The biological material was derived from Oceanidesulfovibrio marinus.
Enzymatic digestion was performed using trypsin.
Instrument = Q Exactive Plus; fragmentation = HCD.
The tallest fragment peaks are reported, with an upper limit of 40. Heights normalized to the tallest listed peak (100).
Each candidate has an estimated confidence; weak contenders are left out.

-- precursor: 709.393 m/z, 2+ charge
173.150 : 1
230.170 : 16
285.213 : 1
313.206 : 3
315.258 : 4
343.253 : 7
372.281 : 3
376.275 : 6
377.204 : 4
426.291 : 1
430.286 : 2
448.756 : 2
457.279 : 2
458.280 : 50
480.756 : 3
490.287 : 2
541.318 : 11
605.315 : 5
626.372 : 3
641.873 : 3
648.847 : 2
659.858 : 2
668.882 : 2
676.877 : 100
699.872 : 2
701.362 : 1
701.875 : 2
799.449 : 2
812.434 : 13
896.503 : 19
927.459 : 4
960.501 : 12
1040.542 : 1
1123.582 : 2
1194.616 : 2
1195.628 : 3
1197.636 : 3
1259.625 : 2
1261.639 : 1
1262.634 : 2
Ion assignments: 230.170 = tag ion, 315.258 = a1, 343.253 = b1, 376.275 = y1, 430.286 = a2, 448.756 = y6-64^2, 458.280 = b2, 480.756 = y6^2, 799.449 = y5-64, 896.503 = y6-64, 960.501 = y6
Rank 1: [TMT6plex]-IDPPM[Oxidation]NEK[TMT6plex]
Assignment confidence: 0.90
Modifications: a TMT 6/10/11-plex tag on the N-terminus, oxidation on M5 and a TMT 6/10/11-plex tag on K8
Calculated mass: 1416.7688 Da
Protein match: (Fe-S)-binding protein (DQK91_17340, A0A6P1ZEM3)
Location: 238-245
Taxon: Oceanidesulfovibrio marinus
Precursor neutral mass: 1416.771 Da